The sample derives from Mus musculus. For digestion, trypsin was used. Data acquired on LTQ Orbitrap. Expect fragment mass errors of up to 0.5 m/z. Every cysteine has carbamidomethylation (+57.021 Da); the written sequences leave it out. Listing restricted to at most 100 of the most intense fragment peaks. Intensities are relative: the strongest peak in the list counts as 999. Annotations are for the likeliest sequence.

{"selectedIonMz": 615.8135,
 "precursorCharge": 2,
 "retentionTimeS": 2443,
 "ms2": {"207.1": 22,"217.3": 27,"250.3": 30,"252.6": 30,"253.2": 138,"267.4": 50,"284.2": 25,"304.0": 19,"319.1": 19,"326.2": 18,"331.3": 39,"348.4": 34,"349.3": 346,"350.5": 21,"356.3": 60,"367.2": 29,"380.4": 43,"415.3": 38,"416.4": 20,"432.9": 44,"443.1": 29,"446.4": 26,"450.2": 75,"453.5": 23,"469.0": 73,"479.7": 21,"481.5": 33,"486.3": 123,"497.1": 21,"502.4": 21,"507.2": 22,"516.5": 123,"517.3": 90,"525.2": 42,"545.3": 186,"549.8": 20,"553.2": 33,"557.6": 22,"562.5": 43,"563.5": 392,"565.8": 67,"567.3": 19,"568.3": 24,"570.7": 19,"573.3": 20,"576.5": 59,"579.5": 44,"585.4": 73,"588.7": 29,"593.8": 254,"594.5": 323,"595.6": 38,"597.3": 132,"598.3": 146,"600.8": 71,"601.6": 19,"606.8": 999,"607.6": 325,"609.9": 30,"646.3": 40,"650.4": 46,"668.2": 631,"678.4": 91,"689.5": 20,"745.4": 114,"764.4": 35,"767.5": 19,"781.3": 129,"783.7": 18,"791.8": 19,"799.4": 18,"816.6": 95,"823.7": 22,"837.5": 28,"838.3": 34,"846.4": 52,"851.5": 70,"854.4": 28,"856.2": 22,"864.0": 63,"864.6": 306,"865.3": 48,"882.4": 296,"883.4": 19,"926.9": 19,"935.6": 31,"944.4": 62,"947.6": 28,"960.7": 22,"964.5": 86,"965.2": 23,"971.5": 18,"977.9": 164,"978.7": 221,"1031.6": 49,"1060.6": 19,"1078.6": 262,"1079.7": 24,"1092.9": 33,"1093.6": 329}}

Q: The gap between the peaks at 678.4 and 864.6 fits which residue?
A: Observed 186.2, residue mass 186.1, matched to tryptophan (W).

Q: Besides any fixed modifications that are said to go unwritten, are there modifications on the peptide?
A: Yes. What should be reported: a heavy SILAC label on K10.

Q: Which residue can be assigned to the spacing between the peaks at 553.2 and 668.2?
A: The observed gap, 115.0, agrees with the residue mass of aspartate (D), 115.0.

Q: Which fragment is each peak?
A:
ion	m/z
b2	253.2
y3-H2O	331.3
y3	349.3
b3	367.2
a4	525.2
y5-H2O	545.3
b4	553.2
y5	563.5
parent-H2O++	606.8
b5	668.2
y6	678.4
b6-NH3	764.4
b6	781.3
y7	864.6
b7-NH3	865.3
b7	882.4
b7 iso1	883.4
y8	978.7
b9	1078.6
b9 iso1	1079.7
y9	1093.6

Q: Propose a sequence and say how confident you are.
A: HDNWDLTPVK(+6.02)
Probability correct: 99%

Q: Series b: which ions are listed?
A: b2, b3, b4, b5, b6, b7 and b9.

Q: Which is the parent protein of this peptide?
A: Serum paraoxonase/lactonase 3 (Pon3, Q62087), residues 250 to 259.